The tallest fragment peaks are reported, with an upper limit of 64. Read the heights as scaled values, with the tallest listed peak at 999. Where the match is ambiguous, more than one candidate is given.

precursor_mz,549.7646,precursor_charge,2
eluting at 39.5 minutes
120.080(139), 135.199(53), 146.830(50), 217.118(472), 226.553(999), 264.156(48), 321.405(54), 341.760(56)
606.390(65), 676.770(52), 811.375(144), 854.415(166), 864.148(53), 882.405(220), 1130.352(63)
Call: RQDYTFAPT
Confidence: moderate
Precursor neutral mass: 1097.515 Da
Peak assignments:
217.118 → y2
882.405 → b7
854.415 → a7
811.375 → b6
120.080 → immonium F

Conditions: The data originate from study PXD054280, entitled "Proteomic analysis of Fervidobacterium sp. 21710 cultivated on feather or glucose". Proteins extracted by bead-beating, short SDS-PAGE migration, single band excised, cysteines alkylated, trypsin digestion; peptides analysed on Orbitrap Exploris 480 in data-dependent mode; spectral counting. Recorded for this sample: organism: Fervidobacterium sp; strain: DSM 21710; genome: CP126500. The protease used was trypsin. Mass spectrometer used: Orbitrap Exploris 480.